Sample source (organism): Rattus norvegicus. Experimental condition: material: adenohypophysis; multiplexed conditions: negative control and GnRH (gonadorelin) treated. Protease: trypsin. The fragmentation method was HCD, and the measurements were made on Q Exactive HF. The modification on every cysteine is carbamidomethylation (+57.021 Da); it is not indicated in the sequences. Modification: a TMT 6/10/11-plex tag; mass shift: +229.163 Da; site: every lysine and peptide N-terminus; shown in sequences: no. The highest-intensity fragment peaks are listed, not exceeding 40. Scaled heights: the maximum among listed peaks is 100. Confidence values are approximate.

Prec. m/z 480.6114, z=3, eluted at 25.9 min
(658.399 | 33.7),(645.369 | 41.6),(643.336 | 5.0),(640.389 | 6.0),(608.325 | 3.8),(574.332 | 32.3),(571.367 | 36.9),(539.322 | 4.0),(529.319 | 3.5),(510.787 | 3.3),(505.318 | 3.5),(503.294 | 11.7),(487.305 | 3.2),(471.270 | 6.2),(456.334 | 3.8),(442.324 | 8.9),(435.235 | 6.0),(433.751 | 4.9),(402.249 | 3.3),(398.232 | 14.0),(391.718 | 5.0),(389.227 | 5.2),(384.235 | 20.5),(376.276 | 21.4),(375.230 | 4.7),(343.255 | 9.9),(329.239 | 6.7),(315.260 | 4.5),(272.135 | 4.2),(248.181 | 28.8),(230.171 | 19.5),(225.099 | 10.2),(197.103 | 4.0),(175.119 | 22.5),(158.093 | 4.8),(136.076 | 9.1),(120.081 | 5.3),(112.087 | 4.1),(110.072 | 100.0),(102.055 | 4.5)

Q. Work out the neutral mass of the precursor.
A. The calculation (m/z − 1.00728) × 3 returns 1438.812 Da.

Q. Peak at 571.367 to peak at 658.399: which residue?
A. The difference is 87.032, which corresponds to serine (S), residue mass 87.032.

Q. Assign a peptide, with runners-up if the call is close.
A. ILDSHAATLNR (prob. 99%)

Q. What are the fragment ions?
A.
m/z 175.12: y1
m/z 402.25: y3
m/z 503.29: y4
m/z 574.33: y5
m/z 645.37: y6
m/z 391.72: y7 2+
m/z 435.24: y8 2+
m/z 343.26: b1
m/z 456.33: b2
m/z 571.37: b3
m/z 658.40: b4
m/z 398.23: b5 2+
m/z 433.75: b6 2+
m/z 158.09: y1-NH3
m/z 272.14: y2-NH3
m/z 384.24: y3-H2O
m/z 640.39: b4-H2O
m/z 389.23: b5-H2O 2+
m/z 510.79: b8-H2O 2+
m/z 315.26: a1
m/z 197.10: int. SH-CO
m/z 225.10: int. SH
m/z 110.07: H immonium
m/z 112.09: R-NH3 immonium
m/z 230.17: whole tag

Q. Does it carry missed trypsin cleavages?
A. None were missed.

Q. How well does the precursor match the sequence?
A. We calculate m/z 480.6104, so the error is +2.0 ppm.

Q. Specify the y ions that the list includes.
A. y1, y3, y4, y5, y6, y7 and y8.